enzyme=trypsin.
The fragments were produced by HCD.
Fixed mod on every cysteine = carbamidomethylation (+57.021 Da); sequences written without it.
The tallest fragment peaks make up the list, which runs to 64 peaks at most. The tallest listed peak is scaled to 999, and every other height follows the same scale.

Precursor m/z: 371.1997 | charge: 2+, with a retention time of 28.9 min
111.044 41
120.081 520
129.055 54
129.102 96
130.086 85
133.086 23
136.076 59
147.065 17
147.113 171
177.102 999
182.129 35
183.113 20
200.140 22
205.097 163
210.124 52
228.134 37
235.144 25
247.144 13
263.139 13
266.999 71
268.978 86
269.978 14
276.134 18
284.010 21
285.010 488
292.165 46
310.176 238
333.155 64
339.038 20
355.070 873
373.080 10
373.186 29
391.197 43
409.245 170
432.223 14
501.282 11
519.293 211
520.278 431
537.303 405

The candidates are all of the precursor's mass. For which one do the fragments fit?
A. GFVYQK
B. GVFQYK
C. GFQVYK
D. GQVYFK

Pick C, GFQVYK.

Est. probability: 0.95
What each peak is: imm F = 120.081 | y(1)-H2O+ = 129.102 | y(1)-NH3+ = 130.086 | imm Y = 136.076 | y(1)+ = 147.113 | a(2)+ = 177.102 | internal QV-CO = 200.140 | b(2)+ = 205.097 | internal QV = 228.134 | internal VY-CO = 235.144 | internal VY = 263.139 | internal FQ = 276.134 | y(2)-H2O+ = 292.165 | y(2)+ = 310.176 | b(3)+ = 333.155 | internal QVY = 391.197 | y(3)+ = 409.245 | b(4)+ = 432.223 | y(4)-H2O+ = 519.293 | y(4)-NH3+ = 520.278 | y(4)+ = 537.303